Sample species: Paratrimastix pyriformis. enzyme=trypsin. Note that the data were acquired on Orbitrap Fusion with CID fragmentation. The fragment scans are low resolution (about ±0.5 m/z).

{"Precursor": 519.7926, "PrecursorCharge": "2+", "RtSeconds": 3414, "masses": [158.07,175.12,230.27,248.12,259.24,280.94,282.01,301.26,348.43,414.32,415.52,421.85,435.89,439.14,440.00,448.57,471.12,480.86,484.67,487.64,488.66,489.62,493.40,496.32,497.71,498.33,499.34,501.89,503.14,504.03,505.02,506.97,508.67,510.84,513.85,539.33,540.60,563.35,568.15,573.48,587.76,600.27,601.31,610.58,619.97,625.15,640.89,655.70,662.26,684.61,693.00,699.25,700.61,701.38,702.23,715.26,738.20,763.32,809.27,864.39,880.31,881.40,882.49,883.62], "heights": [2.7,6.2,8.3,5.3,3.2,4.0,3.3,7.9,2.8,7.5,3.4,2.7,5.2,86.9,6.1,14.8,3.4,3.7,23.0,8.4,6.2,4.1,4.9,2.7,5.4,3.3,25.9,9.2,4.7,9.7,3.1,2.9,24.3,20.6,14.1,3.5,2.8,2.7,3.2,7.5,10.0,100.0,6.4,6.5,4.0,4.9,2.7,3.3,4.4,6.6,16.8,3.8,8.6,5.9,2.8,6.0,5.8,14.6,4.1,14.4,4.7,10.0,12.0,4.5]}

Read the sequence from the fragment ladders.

Precursor: m/z 519.7926; charge: 2+; neutral mass: 1037.571 Da.

y ladder, read from the C-terminal end, beginning with water plus a proton (19.018):
y1 175.12: +156.10 = R
y3 439.14: +264.02 = a gap that could be T + Y
y 625.15: +186.01 = a gap that could be W, or A + D, or E + G, or S + V
Beyond the last y ion, up to the whole peptide (MH+): 413.43 = a gap that could be A + L/I, or P + S, after taking off the terminal +229.16

In the b series, reading runs from the N-terminus and begins at a proton (1.007):
b1 301.26: +300.25 = A with the terminal +229.16
b2 414.32: +113.06 = L/I
b 600.27: +185.95 = a gap that could be W, or A + D, or E + G, or S + V
b 763.32: +163.05 = Y
b 864.39: +101.07 = T
From the final b ion to the full peptide (MH+, water subtracted): 156.18 = R

These singly charged ions give only part of the sequence: (tmt)-AL(185.95 Da)YTR. Any L could be I.

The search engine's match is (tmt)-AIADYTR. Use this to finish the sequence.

185.95 = AD (calculated 186.064)
Peptide mass: 1037.571 Da (calculated).

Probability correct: 0.95
Peak identities:
175.12,y1
439.14,y3
625.15,y5
301.26,b1
414.32,b2
600.27,b4
763.32,b5
864.39,b6
158.07,y1-NH3
510.84,precursor-H2O(2+)
440.00,y3 13C
601.31,b4 13C